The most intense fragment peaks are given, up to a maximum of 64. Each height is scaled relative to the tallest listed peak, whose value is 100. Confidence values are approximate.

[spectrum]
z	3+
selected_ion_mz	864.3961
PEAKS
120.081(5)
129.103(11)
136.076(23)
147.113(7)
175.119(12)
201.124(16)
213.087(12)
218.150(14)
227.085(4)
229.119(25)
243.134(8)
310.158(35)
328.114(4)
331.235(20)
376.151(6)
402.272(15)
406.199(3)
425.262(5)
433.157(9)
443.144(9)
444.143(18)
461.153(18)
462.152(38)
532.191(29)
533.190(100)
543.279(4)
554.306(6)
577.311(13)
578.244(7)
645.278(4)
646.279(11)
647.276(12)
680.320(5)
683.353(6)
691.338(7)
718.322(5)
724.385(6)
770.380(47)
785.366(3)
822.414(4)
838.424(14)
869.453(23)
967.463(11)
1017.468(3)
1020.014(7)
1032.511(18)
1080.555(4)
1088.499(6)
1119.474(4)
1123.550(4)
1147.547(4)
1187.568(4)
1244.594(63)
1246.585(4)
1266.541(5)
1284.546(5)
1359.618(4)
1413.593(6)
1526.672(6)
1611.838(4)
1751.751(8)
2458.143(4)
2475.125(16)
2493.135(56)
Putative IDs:
1. VEVGTK(bio)GDGYDPDYVSEEHLR | 0.90
Modified residues: biotinylation on K6
Error: +0.7 ppm
Matched intensity: 32%
Protein's organism: Trypanosoma brucei
Neutral mass: 2590.166 Da
What each peak is: y10 (1244.594), y6 (770.380), b2 (229.119), y7 (869.453), imm. Y (136.076), y8 (1032.511), a2 (201.124), y1 (175.119), y15 (1751.751), y5 (683.353), y4 (554.306), internal YDP (376.151), y3 (425.262), y11(2+) (680.320), b6-H2O (822.414), y11 (1359.618), y9 (1147.547), internal DPD (328.114)

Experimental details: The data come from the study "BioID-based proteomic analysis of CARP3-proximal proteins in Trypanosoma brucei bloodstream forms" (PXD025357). Taxonomy: Trypanosoma brucei. Conditions of this sample: material: cells; time: bloodstream form. enzyme=trypsin. Spectrometer: Q Exactive. Note that fragments of known charge are reported as if singly charged.